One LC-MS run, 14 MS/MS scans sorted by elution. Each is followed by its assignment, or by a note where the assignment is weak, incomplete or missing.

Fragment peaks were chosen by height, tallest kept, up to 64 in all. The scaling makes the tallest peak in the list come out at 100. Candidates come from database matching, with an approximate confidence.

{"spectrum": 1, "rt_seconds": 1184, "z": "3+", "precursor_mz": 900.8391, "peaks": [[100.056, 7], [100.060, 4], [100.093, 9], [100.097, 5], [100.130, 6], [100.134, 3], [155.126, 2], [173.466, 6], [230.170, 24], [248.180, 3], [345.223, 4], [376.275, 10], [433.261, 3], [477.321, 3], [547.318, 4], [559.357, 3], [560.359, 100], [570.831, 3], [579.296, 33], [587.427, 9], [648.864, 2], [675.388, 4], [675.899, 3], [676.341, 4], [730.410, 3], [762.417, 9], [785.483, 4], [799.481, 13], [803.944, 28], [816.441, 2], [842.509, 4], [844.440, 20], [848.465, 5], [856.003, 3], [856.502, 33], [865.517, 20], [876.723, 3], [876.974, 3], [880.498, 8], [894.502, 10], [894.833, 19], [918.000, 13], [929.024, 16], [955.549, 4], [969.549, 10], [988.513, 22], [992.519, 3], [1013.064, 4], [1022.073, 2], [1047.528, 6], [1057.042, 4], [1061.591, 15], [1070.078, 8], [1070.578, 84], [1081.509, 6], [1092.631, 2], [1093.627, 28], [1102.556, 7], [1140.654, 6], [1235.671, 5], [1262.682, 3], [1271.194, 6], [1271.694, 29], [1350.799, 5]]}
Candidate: [+229.1629]-K[+229.1629]YDLDFK[+229.1629]NPESDPSK[+229.1629] selected as M+1, 99%
Modifications: a TMT 6/10/11-plex tag on the N-terminus, a TMT 6/10/11-plex tag on K1, a TMT 6/10/11-plex tag on K7 and a TMT 6/10/11-plex tag on K15; Protein match: Enolase (CTHT_0067300, G0SGR6); Residues: 259-273
Fragment ions:
mz,ion
230.170,intact tag
376.275,y1
433.261,b3++
547.318,b5++
560.359,y3
587.427,b1
675.388,y4
730.410,y9++
762.417,y5
799.481,b7++
803.944,y10++
856.502,b8++
865.517,b3
894.502,parent-H2O+++
894.833,parent-NH3+++
918.000,y12++
969.549,b10++
988.513,y7
1013.064,b11++
1057.042,y14++
1070.578,b12++
1093.627,b5
1102.556,y8

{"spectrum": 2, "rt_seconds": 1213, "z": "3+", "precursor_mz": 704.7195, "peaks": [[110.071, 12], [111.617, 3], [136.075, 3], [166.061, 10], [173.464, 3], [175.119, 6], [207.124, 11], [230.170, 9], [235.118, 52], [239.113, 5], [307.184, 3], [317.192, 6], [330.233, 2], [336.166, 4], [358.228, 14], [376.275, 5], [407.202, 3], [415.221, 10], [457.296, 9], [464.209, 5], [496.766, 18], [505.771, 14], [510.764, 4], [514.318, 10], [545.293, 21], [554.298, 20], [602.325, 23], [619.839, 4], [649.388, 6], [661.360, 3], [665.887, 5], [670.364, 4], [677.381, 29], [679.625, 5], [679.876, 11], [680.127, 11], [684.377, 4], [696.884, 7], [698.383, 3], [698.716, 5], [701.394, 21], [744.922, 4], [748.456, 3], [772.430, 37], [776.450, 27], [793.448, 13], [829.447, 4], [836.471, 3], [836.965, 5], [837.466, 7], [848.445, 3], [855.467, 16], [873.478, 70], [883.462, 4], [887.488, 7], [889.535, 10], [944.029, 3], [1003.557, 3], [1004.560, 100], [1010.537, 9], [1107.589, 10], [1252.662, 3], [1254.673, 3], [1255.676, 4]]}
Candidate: [+229.1629]-QVGYVLDPHTAVGVEAAR selected as M+1, 99%
Modifications: a TMT 6/10/11-plex tag on the N-terminus; Protein match: Threonine synthase (CTHT_0002020, G0RZ80); Residues: 437-454
Fragment ions:
mz,ion
110.071,imm H
136.075,imm Y
175.119,y1
207.124,PH-CO internal
230.170,intact tag
235.118,PH internal
239.113,HT internal
317.192,y3
330.233,a1
336.166,PHT internal
358.228,b1
407.202,PHTA internal
457.296,b2
496.766,y10-H2O++
505.771,y10++
514.318,b3
554.298,y11++
602.325,y6
619.839,b9++
649.388,a4
661.360,b10-H2O++
670.364,b10++
677.381,b4
698.383,parent-H2O+++
698.716,parent-NH3+++
701.394,y7
748.456,a5
772.430,y8
776.450,b5
855.467,y9-H2O
873.478,y9
889.535,b6
1004.560,b7
1010.537,y10
1107.589,y11

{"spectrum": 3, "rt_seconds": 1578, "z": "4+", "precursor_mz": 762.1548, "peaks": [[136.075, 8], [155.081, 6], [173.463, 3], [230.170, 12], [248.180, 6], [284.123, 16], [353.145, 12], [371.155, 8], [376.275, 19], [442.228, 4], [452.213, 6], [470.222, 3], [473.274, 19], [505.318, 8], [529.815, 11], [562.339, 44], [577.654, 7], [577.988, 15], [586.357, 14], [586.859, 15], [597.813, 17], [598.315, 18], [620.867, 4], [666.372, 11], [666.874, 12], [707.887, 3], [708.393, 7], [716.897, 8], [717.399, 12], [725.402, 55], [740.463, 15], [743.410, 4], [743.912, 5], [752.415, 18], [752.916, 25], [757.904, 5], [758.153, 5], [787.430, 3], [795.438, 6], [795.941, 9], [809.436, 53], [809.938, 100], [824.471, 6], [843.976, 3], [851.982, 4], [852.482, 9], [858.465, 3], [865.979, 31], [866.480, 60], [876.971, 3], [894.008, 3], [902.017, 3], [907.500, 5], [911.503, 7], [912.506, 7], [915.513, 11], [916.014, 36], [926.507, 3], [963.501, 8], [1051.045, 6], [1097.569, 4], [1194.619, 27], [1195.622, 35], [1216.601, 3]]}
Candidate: unknown

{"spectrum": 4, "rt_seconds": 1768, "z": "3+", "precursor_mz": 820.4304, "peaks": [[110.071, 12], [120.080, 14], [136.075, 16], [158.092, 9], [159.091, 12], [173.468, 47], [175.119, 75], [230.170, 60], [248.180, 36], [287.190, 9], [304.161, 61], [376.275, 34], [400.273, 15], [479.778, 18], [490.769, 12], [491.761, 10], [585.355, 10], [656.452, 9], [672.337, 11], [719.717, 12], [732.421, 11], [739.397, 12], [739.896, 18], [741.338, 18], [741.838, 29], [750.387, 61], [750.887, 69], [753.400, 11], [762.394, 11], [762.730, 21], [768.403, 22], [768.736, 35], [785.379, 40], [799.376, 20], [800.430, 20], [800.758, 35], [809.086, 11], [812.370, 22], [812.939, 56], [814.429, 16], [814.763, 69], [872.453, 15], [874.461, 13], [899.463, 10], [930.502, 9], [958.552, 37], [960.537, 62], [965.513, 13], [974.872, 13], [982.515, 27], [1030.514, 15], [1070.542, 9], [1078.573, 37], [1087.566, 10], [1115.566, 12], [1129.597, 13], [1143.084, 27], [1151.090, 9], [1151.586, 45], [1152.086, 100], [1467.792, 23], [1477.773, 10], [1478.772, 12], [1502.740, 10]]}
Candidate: [+229.1629]-GLANFLDYGAIDK[+229.1629]APEER with a sodium ion in place of a proton (+21.982 Da) (unlocalised), 90%
Protein match: Elongation factor Tu (CTHT_0065730, G0SGB5); Residues: 82-99
Fragment ions:
mz,ion
120.080,imm F
136.075,imm Y
158.092,y1-NH3
175.119,y1
230.170,intact tag
287.190,b1
304.161,y2
400.273,b2
479.778,y6++
585.355,b4
732.421,b5
739.397,y11++
739.896,y11++ isotope
799.376,y12-NH3++
814.429,parent-H2O+++
814.763,parent-NH3+++
958.552,y6
965.513,b14++
982.515,b7
1030.514,y16++
1078.573,b16++
1143.084,b17++
1477.773,y11
1478.772,y11 isotope

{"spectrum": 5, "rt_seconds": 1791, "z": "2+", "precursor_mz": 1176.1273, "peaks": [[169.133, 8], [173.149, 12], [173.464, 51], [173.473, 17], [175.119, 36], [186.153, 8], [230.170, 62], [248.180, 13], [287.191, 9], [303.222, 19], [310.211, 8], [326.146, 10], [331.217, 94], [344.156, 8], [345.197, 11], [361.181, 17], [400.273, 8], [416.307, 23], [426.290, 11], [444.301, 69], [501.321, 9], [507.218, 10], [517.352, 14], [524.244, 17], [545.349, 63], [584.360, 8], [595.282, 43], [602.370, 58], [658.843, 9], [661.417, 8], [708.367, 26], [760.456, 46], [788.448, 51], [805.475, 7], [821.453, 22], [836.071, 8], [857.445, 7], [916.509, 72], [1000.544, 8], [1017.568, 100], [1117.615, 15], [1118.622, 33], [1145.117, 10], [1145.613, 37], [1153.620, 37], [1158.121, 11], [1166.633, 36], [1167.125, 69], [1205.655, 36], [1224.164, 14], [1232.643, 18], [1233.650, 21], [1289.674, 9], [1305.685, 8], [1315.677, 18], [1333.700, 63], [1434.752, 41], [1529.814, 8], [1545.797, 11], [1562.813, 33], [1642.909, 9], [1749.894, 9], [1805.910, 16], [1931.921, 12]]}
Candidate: [+229.1629]-TITGWQTQSTPVLLAYGER selected as M+1, 99%
Modifications: a TMT 6/10/11-plex tag on the N-terminus; Protein match: 26S proteasome regulatory subunit RPN1 (CTHT_0033320, G0S5K9); Residues: 853-871
Fragment ions:
mz,ion
175.119,y1
230.170,intact tag
303.222,a1
310.211,PVL internal
331.217,b1
344.156,y3-NH3
361.181,y3
416.307,a2
426.290,b2-H2O
444.301,b2
507.218,y4-NH3
517.352,a3
524.244,y4
545.349,b3
584.360,b4-H2O
595.282,y5
602.370,b4
658.843,y12-NH3++
708.367,y6
760.456,a5
788.448,b5
821.453,y7
916.509,b6
1117.615,a8
1118.622,y10
1145.613,b8
1166.633,parent-H2O++
1167.125,parent-NH3++
1205.655,y11
1232.643,b9
1233.650,b9 isotope
1315.677,b10-H2O
1333.700,b10
1434.752,y13
1529.814,b12
1545.797,y14-NH3
1562.813,y14
1642.909,b13
1805.910,y16

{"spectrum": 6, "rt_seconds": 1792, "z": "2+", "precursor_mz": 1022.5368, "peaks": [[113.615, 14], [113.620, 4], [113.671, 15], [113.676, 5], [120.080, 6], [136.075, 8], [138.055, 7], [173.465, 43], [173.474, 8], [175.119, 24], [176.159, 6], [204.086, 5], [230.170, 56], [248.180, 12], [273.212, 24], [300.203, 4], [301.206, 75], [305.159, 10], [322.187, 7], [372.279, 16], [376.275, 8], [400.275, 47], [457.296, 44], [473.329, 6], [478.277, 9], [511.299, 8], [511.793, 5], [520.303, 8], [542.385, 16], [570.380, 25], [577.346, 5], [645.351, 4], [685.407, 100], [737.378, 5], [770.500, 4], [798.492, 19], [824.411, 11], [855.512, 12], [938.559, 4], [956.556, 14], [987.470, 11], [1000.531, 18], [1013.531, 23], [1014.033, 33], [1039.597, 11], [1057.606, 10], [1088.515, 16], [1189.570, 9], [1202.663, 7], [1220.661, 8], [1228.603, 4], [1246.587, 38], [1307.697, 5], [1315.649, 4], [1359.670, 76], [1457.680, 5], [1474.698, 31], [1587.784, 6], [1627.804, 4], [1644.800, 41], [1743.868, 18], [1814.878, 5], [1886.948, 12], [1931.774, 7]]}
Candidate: [+229.1629]-AVGIDLGTTYSC[+57.0215]VGVFR, 99%
Modifications: a TMT 6/10/11-plex tag on the N-terminus and carbamidomethylation on C12; Error: -3.5 ppm; Protein match: Heat shock protein 70-like protein (CTHT_0007430, G0RYP6); Residues: 4-20
Fragment ions:
mz,ion
120.080,imm F
136.075,imm Y
175.119,y1
230.170,intact tag
273.212,a1
301.206,b1
305.159,y2-NH3
322.187,y2
372.279,a2
400.275,b2
457.296,b3
478.277,y4
542.385,a4
570.380,b4
577.346,y5
685.407,b5
737.378,y6
770.500,a6
798.492,b6
824.411,y7
855.512,b7
956.556,b8
987.470,y8
1013.531,parent-H2O++
1014.033,parent-NH3++
1039.597,b9-H2O
1057.606,b9
1088.515,y9
1189.570,y10
1202.663,b10-H2O
1220.661,b10
1246.587,y11
1307.697,b11
1359.670,y12
1457.680,y13-NH3
1474.698,y13
1587.784,y14
1644.800,y15
1743.868,y16

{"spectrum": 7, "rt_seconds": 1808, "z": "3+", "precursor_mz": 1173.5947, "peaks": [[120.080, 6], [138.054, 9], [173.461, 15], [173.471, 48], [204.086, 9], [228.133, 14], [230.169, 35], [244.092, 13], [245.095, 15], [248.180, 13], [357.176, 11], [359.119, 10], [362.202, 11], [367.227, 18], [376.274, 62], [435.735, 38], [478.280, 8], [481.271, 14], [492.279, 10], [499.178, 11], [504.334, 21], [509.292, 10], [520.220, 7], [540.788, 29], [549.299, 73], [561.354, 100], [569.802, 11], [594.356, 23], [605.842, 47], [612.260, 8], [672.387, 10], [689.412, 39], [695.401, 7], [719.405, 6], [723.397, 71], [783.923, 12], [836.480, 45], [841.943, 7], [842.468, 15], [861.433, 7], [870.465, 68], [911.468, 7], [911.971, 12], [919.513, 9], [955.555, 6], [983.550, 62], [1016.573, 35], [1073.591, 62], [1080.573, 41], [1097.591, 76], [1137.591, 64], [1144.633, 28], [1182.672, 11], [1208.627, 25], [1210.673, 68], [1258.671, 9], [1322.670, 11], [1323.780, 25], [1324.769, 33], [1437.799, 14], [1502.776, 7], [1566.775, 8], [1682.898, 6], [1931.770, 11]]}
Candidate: [+229.1629]-HNLEFINILNEDGTLNENAGPM[+15.9949]FQGQK[+229.1629] selected as M+1, 85%; else [+229.1629]-HNLEFINILNEDGTLN[+0.9840]ENAGPM[+15.9949]FQGQK[+229.1629], 10%
Modifications: a TMT 6/10/11-plex tag on the N-terminus, oxidation on M22 and a TMT 6/10/11-plex tag on K27; Protein match: Valine--tRNA ligase, mitochondrial (CTHT_0011860, G0S102); Residues: 375-401
Fragment ions, assuming the first:
mz,ion
120.080,imm F
228.133,NL internal
230.169,intact tag
244.092,NE internal
245.095,PM[+15.9949] internal
357.176,NLE internal
359.119,NED internal
362.202,b4++
367.227,b1
376.274,y1
435.735,b5++
481.271,b2
492.279,b6++
504.334,y2
520.220,PM[+15.9949]FQ internal
540.788,y7++
549.299,b7++
561.354,y3
594.356,b3
605.842,b8++
672.387,y4-NH3
689.412,y4
695.401,a4
719.405,b10++
723.397,b4
783.923,b11++
836.480,y5
842.468,a5
861.433,b13-NH3++
870.465,b5
911.468,b14-H2O++
911.971,b14-H2O++ isotope
919.513,y6-CH4SO
955.555,a6
983.550,b6
1016.573,y7-CH4SO
1073.591,y8-CH4SO
1080.573,y7
1097.591,b7
1137.591,y8
1144.633,y9-CH4SO
1208.627,y9
1210.673,b8
1258.671,y10-CH4SO
1322.670,y10
1437.799,b10

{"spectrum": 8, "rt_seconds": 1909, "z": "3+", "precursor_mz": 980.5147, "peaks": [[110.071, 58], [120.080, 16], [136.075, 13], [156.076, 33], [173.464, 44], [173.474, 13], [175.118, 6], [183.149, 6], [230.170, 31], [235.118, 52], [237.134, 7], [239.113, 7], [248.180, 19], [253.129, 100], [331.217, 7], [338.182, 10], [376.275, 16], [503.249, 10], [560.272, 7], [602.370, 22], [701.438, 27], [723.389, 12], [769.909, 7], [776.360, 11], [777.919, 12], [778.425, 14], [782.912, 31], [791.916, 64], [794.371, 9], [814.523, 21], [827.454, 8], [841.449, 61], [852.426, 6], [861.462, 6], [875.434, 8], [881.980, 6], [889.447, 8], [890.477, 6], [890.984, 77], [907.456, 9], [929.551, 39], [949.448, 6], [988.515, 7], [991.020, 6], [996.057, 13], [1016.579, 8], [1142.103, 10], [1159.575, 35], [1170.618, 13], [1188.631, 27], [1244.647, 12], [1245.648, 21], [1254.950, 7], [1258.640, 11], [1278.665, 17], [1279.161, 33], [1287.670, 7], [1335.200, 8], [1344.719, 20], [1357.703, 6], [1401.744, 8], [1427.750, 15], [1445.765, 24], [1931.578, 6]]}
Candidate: [+229.1629]-TTGIVLDSGDGVTHVVPIYEGFSLPH, 99%
Modifications: a TMT 6/10/11-plex tag on the N-terminus; Error: -1.9 ppm; Protein match: Actin (CTHT_0062070, G0SE15); Residues: 148-173
Fragment ions:
mz,ion
110.071,imm H
120.080,imm F
136.075,imm Y
156.076,y1
230.170,intact tag
235.118,y2-H2O
237.134,HV internal
239.113,TH internal
253.129,y2
331.217,b1
338.182,VTH internal
503.249,PIYE internal
560.272,PIYEG internal
602.370,b4
701.438,b5
782.912,b14-H2O++
791.916,b14++
814.523,b6
841.449,b15++
881.980,b16-H2O++
890.984,b16++
929.551,b7
996.057,b18++
1016.579,b8
1142.103,b20++
1159.575,y10
1170.618,b21++
1188.631,b10
1245.648,b11
1258.640,y11
1278.665,b23-H2O++
1279.161,b23-H2O++ isotope
1287.670,b23++
1335.200,b24-H2O++
1344.719,b12
1357.703,y12
1427.750,b13-H2O
1445.765,b13

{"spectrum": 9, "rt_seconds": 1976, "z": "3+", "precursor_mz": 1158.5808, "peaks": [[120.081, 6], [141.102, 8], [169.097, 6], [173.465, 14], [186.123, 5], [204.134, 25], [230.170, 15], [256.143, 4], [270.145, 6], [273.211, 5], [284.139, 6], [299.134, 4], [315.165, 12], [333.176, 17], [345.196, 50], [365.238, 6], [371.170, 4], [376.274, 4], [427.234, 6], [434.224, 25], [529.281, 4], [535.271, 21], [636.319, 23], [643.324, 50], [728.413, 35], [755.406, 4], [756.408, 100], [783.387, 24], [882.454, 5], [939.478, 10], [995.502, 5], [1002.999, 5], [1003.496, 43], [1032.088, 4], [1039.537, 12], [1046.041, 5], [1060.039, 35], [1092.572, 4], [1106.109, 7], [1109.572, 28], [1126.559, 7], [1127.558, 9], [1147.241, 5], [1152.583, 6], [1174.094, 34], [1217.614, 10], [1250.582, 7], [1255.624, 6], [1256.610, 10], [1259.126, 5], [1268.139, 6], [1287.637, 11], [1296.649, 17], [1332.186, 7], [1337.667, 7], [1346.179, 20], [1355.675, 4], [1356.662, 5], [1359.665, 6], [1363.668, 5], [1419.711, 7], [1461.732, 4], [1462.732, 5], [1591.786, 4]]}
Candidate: [+229.1629]-DPSNIPWSETGAEYIVESTGVFTTTE[+57.0215]K[+229.1629], 15%; else [+229.1629]-DPSNIPWSETGAE[+57.0215]YIVESTGVFTTTEK[+229.1629], 10%; else [+229.1629]-DPSNIPWSETGAEYIVE[+57.0215]STGVFTTTEK[+229.1629], 10%
Fragment ions, assuming the first:
mz,ion
120.081,imm F
230.170,intact tag
299.134,PSN internal
315.165,SNI internal
345.196,b1
371.170,PWS internal
376.274,y1
529.281,b3
643.324,b4
728.413,a5
756.408,b5
995.502,y15++
1039.537,b7
1126.559,b8
1127.558,b8 isotope
1152.583,parent-H2O+++
1356.662,b10
1359.665,y22++

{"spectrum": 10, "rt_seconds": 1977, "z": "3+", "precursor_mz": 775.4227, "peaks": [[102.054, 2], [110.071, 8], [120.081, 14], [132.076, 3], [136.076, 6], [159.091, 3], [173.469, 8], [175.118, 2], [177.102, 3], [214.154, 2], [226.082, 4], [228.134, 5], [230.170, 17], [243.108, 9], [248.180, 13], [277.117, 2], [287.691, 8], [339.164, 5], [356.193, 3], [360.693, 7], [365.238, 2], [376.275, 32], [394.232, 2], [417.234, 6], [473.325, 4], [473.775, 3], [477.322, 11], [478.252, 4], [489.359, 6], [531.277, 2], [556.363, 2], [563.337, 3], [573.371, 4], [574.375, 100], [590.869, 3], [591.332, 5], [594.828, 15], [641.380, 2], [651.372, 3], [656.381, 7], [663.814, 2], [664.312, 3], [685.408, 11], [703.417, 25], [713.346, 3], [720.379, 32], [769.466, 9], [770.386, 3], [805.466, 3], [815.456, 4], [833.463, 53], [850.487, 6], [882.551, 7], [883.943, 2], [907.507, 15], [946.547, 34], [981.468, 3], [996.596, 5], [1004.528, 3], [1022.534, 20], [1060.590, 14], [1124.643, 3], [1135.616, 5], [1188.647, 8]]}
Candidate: [+229.1629]-TM[+15.9949]LELLNQLDGFEPTK[+229.1629] selected as M+1, 99%
Modifications: a TMT 6/10/11-plex tag on the N-terminus, oxidation on M2 and a TMT 6/10/11-plex tag on K16; Protein match: 26S proteasome regulatory subunit 8 homolog (CTHT_0007690, G0RYS1); Residues: 255-270
Fragment ions:
mz,ion
102.054,imm E
120.081,imm F
228.134,LN internal
230.170,intact tag
243.108,NQ internal
277.117,FE internal
287.691,y3++
356.193,LNQ internal
376.275,y1
417.234,y5-NH3++
477.322,y2
478.252,b2
556.363,y3-H2O
563.337,a3
574.375,y3
591.332,b3
656.381,b4-CH4SO
685.408,y4-H2O
703.417,y4
720.379,b4
769.466,b5-CH4SO
805.466,a5
815.456,b5-H2O
833.463,b5
850.487,y5
882.551,b6-CH4SO
907.507,y6
946.547,b6
996.596,b7-CH4SO
1004.528,y7-H2O
1022.534,y7
1060.590,b7
1124.643,b8-CH4SO
1135.616,y8
1188.647,b8

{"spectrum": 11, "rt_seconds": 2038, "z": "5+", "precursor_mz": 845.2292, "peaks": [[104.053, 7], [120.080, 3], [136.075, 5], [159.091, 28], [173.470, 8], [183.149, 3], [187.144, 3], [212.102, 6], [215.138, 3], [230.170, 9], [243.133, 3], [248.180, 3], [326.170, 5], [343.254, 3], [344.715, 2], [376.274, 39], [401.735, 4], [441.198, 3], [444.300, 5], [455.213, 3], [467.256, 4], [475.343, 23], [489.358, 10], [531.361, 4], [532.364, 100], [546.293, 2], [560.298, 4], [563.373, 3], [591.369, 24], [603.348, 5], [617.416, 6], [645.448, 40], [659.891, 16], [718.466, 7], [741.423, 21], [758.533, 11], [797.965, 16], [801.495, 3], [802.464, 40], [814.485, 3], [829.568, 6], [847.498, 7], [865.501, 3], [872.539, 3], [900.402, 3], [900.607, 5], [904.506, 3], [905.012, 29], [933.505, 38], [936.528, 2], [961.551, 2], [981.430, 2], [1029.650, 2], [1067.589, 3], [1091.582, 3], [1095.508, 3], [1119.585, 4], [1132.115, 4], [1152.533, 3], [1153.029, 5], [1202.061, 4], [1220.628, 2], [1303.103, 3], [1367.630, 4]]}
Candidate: [+229.1629]-ITFPNMWTNTC[+57.0215]C[+57.0215]SHPLNVSNETGSTLEAAILGVK[+229.1629] selected as M+1, 85%; else [+229.1629]-ITFPNMWTNTC[+57.0215]C[+57.0215]SHPLNVSN[+0.9840]ETGSTLEAAILGVK[+229.1629], 10%
Modifications: a TMT 6/10/11-plex tag on the N-terminus, carbamidomethylation on C11, carbamidomethylation on C12 and a TMT 6/10/11-plex tag on K34; Protein match: isopentenyl-diphosphate Delta-isomerase (CTHT_0033420, G0S5S2); Residues: 100-133
Fragment ions, assuming the first:
mz,ion
104.053,imm M
120.080,imm F
159.091,imm W
187.144,TL-CO internal
212.102,PN internal
215.138,TL internal
230.170,intact tag
243.133,LE internal
343.254,b1
376.274,y1
444.300,b2
475.343,y2
532.364,y3
563.373,a3
591.369,b3
645.448,y4
758.533,y5
802.464,b5
829.568,y6
900.607,y7
933.505,b6
981.430,b14-H2O++
1029.650,y8
1091.582,a7
1095.508,b16++
1119.585,b7
1152.533,b17++
1153.029,b17++ isotope
1202.061,b18++
1220.628,b8

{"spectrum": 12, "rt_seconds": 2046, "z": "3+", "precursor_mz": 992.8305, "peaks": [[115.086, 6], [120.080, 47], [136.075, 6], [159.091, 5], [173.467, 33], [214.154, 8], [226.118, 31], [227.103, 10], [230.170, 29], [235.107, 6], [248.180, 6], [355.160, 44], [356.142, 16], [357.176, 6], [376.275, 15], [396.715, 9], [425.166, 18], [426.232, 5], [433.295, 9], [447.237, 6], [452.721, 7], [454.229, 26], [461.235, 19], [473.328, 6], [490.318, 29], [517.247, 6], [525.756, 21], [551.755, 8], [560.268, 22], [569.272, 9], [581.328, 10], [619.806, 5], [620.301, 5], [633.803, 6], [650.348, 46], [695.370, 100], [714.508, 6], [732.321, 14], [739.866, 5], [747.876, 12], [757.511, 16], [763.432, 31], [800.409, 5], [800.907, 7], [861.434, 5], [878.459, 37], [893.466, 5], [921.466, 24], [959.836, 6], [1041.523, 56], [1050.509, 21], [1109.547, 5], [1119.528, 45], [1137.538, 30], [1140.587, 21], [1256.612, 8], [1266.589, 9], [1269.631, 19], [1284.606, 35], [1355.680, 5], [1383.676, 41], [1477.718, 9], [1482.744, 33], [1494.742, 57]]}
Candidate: unknown

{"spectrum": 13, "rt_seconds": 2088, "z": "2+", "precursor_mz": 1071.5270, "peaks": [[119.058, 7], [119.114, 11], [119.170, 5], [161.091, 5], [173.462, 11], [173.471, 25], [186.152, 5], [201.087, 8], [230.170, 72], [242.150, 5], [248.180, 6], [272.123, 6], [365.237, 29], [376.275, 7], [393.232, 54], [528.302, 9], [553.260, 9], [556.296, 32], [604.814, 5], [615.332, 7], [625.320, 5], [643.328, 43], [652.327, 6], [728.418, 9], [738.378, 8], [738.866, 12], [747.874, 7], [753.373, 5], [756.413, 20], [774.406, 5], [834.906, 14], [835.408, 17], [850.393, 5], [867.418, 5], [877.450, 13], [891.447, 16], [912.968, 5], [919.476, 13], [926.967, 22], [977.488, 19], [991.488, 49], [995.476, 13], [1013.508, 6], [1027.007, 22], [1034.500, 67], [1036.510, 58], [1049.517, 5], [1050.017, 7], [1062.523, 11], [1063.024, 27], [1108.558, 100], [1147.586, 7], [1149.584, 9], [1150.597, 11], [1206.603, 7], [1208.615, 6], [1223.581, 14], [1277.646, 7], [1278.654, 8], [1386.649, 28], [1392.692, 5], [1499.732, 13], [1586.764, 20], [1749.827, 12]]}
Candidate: [+229.1629]-YYSIYDLGANTVGLAEAA with a sodium ion in place of a proton (+21.982 Da); the site is not settled, 90%
Protein match: Aspartic-type endopeptidase-like protein (CTHT_0016370, G0S288); Residues: 379-396
Fragment ions:
mz,ion
161.091,y2
230.170,intact tag
242.150,LGA internal
365.237,a1
393.232,b1
528.302,a2
553.260,y6
556.296,b2
615.332,a3
625.320,b3-H2O
643.328,b3
652.327,y7
728.418,a4
753.373,y8
756.413,b4
850.393,y9-NH3
867.418,y9
919.476,b5
995.476,y11
1034.500,b6
1062.523,parent-H2O++
1063.024,parent-NH3++
1108.558,y12
1147.586,b7
1223.581,y13
1386.649,y14
1499.732,y15
1586.764,y16
1749.827,y17

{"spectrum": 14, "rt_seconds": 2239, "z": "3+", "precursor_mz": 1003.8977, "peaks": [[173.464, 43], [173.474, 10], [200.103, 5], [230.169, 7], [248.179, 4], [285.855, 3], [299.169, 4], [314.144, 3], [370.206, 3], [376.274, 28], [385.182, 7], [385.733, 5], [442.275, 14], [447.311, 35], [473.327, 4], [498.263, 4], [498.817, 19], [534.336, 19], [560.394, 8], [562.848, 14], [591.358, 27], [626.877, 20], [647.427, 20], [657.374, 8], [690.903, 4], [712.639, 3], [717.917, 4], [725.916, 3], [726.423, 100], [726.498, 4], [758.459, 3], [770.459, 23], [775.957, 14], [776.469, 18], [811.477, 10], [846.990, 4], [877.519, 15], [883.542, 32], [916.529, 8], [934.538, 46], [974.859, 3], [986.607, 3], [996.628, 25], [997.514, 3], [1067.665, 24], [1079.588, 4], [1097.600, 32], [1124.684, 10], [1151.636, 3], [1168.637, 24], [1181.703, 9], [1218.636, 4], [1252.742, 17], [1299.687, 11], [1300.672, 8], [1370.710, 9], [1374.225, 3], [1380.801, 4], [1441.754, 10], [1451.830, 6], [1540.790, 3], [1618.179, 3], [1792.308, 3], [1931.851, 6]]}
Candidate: [+229.1629]-VGAEAIILAGGAQAVAAM[+15.9949]AYGTESIAK[+229.1629] selected as M+2, 90%
Modifications: a TMT 6/10/11-plex tag on the N-terminus, oxidation on M18 and a TMT 6/10/11-plex tag on K27; Protein match: Histidine biosynthesis trifunctional protein (CTHT_0060690, G0SF38); Residues: 609-635
Fragment ions:
mz,ion
200.103,AQ internal
230.169,intact tag
299.169,QAV internal
314.144,GGAQ internal
370.206,AQAV internal
376.274,y1
447.311,y2
560.394,y3
647.427,y4
657.374,b5
758.459,y5-H2O
770.459,b6
776.469,y5
877.519,y6
883.542,b7
916.529,y7-H2O
934.538,y7
996.628,b8
997.514,y19-H2O++
1067.665,b9
1079.588,y8-H2O
1097.600,y8
1124.684,b10
1168.637,y9
1181.703,b11
1252.742,b12
1380.801,b13
1451.830,b14

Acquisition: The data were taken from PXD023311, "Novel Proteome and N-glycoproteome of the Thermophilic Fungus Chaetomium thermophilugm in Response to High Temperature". Species of origin: Thermochaetoides thermophila. Sample details: strain: CGMCC 3.17990; material: mycelium; medium: CCM medium; time: 3 days growth; temperature: 30, 50 and 55 °C mixed in one TMT set; fraction: 2. Proteins were proteolysed with trypsin. Instrument used: Q Exactive Plus. Fragmentation used: HCD.